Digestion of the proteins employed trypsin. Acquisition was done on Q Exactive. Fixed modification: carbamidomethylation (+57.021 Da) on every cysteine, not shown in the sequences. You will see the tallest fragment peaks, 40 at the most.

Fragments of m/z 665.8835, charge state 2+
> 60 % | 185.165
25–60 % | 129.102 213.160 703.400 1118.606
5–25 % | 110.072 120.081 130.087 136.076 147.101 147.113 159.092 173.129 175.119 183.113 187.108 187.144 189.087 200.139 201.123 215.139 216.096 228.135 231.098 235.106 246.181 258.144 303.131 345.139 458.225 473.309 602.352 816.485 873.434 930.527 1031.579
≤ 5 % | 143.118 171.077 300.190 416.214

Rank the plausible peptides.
{"IVSTNITENIVK": "99%"}

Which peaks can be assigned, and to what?
147.113 = y1, 246.181 = y2, 473.309 = y4, 602.352 = y5, 703.400 = y6, 816.485 = y7, 930.527 = y8, 1031.579 = y9, 1118.606 = y10, 213.160 = b2, 300.190 = b3, 129.102 = y1-H2O, 130.087 = y1-NH3, 185.165 = a2, 171.077 = int. ST-H2O, 187.108 = int. VS, 187.144 = int. IT-CO, 189.087 = int. ST, 200.139 = int. NI-CO, 215.139 = int. IT, 216.096 = int. TN, 228.135 = int. NI, 231.098 = int. TE, 303.131 = int. STN, 345.139 = int. TEN, 416.214 = int. STNI, 458.225 = int. NITE

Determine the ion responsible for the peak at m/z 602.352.
m/z 602.352 is y5: the last 5 residues (ENIVK), charge 1+.

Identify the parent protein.
Small ribosomal subunit protein uS8c (rps8, A0A0G2QXZ7), residues 26 to 37.

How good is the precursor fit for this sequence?
Error in ppm: +1.6 (calculated m/z 665.8825).